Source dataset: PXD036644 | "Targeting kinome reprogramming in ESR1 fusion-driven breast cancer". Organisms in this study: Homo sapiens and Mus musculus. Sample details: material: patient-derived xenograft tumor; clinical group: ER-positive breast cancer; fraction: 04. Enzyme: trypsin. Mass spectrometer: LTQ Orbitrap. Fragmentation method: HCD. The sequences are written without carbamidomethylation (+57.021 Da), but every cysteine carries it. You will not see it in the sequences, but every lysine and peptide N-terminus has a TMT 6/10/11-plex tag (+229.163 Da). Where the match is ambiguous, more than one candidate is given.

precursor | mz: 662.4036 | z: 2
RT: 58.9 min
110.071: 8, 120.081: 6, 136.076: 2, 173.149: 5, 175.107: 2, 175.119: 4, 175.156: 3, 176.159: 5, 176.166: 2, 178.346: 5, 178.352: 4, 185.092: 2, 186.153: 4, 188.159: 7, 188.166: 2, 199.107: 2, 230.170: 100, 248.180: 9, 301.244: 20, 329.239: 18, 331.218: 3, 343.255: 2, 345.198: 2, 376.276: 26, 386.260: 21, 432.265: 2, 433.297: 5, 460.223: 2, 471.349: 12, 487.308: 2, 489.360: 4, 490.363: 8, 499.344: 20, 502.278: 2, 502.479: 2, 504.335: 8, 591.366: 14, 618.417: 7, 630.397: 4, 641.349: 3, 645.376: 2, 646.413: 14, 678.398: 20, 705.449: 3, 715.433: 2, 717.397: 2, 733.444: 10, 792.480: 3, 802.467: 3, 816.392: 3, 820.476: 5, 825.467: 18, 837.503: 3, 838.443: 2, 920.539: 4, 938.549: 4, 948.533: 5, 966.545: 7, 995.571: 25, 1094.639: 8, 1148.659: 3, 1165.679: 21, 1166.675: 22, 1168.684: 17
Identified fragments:
ion	m/z
y1 +K	376.28
y2 +Q	504.34
y3 +S	591.37
y4 +S	678.40
y5 +F	825.47
y6 +L	938.55
y7 +G	995.57
b1 +V	329.24
b2 +G	386.26
b3 +L	499.34
b4 +F	646.41
b5 +S	733.44
b6 +S	820.48
b7 +Q	948.53
y2-NH3	487.31
y6-H2O	920.54
b5-H2O	715.43
b6-H2O	802.47
a1	301.24
a3	471.35
a4	618.42
a5	705.45
a6	792.48
imm(F)	120.08
whole tag	230.17
First choice: VGLFSSQK
Assignment confidence: very high
PTMs: only the fixed ones
Molecular formula: C55[13C]8H104N12[15N]2O16
Error: -2.8 ppm
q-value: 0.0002
Taxon: Mus musculus